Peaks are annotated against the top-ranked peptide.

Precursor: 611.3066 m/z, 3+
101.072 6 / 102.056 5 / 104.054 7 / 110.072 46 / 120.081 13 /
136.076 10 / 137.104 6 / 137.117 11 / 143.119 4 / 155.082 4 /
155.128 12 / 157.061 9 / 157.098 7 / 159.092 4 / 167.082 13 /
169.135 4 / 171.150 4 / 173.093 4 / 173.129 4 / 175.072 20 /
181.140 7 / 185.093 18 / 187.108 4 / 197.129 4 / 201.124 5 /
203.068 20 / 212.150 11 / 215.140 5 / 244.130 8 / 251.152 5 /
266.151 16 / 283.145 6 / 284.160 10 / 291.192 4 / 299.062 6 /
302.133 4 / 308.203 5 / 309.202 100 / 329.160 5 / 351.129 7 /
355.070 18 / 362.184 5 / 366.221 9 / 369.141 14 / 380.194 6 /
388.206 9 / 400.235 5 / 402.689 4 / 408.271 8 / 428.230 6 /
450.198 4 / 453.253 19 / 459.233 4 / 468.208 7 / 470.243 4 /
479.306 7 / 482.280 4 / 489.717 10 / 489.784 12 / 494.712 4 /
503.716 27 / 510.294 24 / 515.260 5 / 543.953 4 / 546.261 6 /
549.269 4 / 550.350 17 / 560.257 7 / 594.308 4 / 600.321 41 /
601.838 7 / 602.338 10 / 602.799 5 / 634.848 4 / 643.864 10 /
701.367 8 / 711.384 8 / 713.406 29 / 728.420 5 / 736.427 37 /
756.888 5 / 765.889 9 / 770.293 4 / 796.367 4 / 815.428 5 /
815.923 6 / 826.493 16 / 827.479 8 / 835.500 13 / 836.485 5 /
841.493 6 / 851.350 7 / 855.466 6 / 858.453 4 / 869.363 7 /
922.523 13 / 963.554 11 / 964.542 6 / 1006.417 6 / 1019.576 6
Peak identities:
y1 +R[Label:13C(6)] 181.14
y3 +AN 366.22
y4 +S 453.25
y5 +F 600.32
y6 +L 713.41
y7 +L 826.49
y8 +H 963.55
y8^2+ 482.28
y11^2+ +HSV 643.86
y12^2+ +D 701.37
y13^2+ +E 765.89
y14^2+ +V 815.43
y14^3+ 543.95
b2 +SD 203.07
b3 +V 302.13
b7 770.29
b8 +V 869.36
b9 +H 1006.42
b9^2+ 503.72
b10^2+ +L 560.26
y11-H2O^2+ 634.85
y13-H2O^2+ 756.89
b8-H2O 851.35
b9-H2O^2+ 494.71
a2 175.07
imm E 102.06
imm H 110.07
imm F 120.08
y14^2+ 13C 815.92
Candidates:
1) SDVEDHSVHLLFSANR[Label:13C(6)] | 99%
Chemical formula: C72[13C]6H120N24O27 | Mass error: +1.3 ppm | Matched intensity: 35% | Neutral mass: 1830.898 Da | Residues whose order the peaks leave open: S1-D2, H6-S7, A14-N15

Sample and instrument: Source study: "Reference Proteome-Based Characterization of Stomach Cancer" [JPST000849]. Biological source: Homo sapiens. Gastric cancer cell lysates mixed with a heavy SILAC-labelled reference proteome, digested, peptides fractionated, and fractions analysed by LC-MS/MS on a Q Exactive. Conditions of this sample: strain: SNU-16; material: cells; health: stomach cancer; fraction: fraction 6. Digestion was done with trypsin. The instrument was Q Exactive, and the fragmentation method was HCD.